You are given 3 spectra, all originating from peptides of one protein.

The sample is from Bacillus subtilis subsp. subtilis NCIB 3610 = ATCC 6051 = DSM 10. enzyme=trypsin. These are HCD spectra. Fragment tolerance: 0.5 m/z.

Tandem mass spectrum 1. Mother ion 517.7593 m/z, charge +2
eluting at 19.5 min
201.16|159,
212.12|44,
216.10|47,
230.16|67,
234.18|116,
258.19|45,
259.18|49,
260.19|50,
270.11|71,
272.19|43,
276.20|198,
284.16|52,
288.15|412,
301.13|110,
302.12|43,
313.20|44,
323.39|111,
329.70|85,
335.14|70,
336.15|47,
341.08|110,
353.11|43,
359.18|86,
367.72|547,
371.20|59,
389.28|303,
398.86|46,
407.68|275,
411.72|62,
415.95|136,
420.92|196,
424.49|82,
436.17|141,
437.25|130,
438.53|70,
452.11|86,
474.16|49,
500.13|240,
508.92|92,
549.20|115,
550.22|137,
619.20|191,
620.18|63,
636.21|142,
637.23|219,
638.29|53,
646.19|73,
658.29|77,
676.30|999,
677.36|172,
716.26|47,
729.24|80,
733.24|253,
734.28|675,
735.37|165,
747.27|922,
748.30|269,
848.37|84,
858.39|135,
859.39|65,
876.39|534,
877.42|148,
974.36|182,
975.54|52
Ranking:
* SAEAGTELTR (0.99)
Annotation: 276.20 y2; 389.28 y3; 619.20 y5; 676.30 y6; 747.27 y7; 876.39 y8; 474.16 y9++; 288.15 b3; 359.18 b4; 415.95 b5; 646.19 b7; 258.19 y2-H2O; 259.18 y2-NH3; 371.20 y3-H2O; 658.29 y6-H2O; 729.24 y7-H2O; 858.39 y8-H2O; 270.11 b3-H2O; 341.08 b4-H2O; 260.19 a3; 508.92 prec-H2O++; 620.18 y5 iso1; 677.36 y6 iso1; 748.30 y7 iso1; 877.42 y8 iso1

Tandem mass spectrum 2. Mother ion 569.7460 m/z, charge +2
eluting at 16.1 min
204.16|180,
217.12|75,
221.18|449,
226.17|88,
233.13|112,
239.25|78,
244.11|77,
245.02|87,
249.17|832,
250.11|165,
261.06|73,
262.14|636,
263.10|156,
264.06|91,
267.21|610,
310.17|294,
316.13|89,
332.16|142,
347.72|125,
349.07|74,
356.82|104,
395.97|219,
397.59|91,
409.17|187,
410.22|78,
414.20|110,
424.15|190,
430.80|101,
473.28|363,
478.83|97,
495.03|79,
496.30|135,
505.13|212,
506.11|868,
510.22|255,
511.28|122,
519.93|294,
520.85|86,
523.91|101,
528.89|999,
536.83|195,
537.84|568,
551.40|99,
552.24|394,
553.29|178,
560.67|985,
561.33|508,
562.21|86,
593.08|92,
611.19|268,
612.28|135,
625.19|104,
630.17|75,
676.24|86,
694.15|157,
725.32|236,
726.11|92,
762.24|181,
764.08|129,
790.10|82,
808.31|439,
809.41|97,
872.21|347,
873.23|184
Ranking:
* EHM[+15.9949]NTTFDK (0.99)
Annotation: 262.14 y2; 409.17 y3; 510.22 y4; 725.32 y6; 872.21 y7; 267.21 b2; 414.20 b3; 244.11 y2-H2O; 239.25 a2; 611.19 y5 or b5-H2O; 560.67 prec-H2O++; 873.23 y7 iso1

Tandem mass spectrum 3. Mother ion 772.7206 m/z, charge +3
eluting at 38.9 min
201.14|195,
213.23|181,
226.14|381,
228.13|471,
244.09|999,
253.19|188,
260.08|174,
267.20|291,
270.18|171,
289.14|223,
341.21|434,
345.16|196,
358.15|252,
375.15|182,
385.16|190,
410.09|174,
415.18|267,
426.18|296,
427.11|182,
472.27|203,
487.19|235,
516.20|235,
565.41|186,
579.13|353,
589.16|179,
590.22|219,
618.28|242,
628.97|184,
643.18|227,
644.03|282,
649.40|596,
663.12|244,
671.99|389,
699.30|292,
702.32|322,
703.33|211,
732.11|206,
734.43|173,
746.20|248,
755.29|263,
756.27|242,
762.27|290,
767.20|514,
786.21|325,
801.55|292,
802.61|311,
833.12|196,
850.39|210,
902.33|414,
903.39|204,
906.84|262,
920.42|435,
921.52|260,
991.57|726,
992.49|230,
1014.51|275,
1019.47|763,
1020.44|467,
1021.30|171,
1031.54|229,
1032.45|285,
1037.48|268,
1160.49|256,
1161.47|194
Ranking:
* IRDMFVASVHEGLDKMENPK (0.99)
Annotation: 244.09 y2; 358.15 y3; 487.19 y4; 618.28 y5; 746.20 y6; 1031.54 y9; 1160.49 y10; 649.40 y11++; 699.30 y12++; 270.18 b2; 385.16 b3; 516.20 b4; 762.27 b6; 920.42 b8; 1019.47 b9; 579.13 b10++; 643.18 b11++; 671.99 b12++; 786.21 b14++; 850.39 b15++; 1037.48 b18++; 226.14 y2-H2O; 1014.51 y9-NH3; 253.19 b2-NH3; 902.33 b8-H2O; 921.52 b8 iso1; 1020.44 b9 iso1; 1161.47 y10 iso1

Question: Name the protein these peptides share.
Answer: Protein LiaH (liaH, O32201).

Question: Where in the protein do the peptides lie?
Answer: IRDMFVASVHEGLDKMENPK (6-25), EHMNTTFDK (149-157), SAEAGTELTR (186-195).

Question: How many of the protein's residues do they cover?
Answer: Sequence coverage is 17% (39 of 225 residues).